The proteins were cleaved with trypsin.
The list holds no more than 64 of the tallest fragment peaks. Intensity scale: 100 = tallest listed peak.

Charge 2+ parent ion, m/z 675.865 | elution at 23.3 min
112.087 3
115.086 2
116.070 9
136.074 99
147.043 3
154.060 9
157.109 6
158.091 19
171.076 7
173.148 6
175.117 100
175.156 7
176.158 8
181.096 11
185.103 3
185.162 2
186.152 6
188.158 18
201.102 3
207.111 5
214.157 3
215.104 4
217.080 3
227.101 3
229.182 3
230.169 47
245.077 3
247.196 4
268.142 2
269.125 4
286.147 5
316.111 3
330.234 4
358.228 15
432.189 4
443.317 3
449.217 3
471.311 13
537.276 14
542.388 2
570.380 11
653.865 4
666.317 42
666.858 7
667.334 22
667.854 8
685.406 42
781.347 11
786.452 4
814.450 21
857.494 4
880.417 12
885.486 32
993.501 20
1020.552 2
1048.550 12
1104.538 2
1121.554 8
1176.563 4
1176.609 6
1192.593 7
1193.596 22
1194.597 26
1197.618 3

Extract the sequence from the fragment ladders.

Precursor m/z = 675.865, charge = 2+, neutral mass = 1349.715 Da.

y ions, from the C-terminus, starting at water plus a proton (19.018):
y1 175.117: +156.099 = R
y? 537.276: +362.159 = a gap (residues unknown)
y? 666.317: +129.041 = E
y? 781.347: +115.030 = D
y? 880.417: +99.070 = V
y? 993.501: +113.084 = L/I
What remains between the final y ion and the whole peptide (MH+)? 357.22 = Q with the terminal +229.16

b series read N-terminus first; origin at a proton (1.007):
b1 358.228: +357.221 = Q with the terminal +229.16
b2 471.311: +113.083 = L/I
b3 570.380: +99.069 = V
b4 685.406: +115.026 = D
b5 814.450: +129.044 = E
b6 885.486: +71.036 = A
b7 1048.550: +163.064 = Y
b8 1176.609: +128.059 = Q
Taking water and the last b ion from MH+ leaves 156.10 = R

The matching sequence is [TMT6plex]-QLVDEAYQR, which has a calculated mass of 1349.714 Da. The steps do not tell L from I, so the letters chosen there are not shown by the ladders.

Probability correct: 99%
Fragment assignments: 112.087 -> imm R-NH3, 136.074 -> imm Y, 157.109 -> y1-H2O, 158.091 -> y1-NH3, 175.117 -> y1, 215.104 -> internal VD, 217.080 -> internal DE-CO, 230.169 -> tag ion, 245.077 -> internal DE, 286.147 -> y2-NH3, 316.111 -> internal DEA, 330.234 -> a1, 358.228 -> b1, 443.317 -> a2, 449.217 -> y3-NH3, 471.311 -> b2, 537.276 -> y4, 542.388 -> a3, 570.380 -> b3, 666.317 -> y5, 666.858 -> p-H2O^2+, 685.406 -> b4, 781.347 -> y6, 786.452 -> a5, 814.450 -> b5, 857.494 -> a6, 880.417 -> y7, 885.486 -> b6, 993.501 -> y8, 1020.552 -> a7, 1048.550 -> b7, 1176.609 -> b8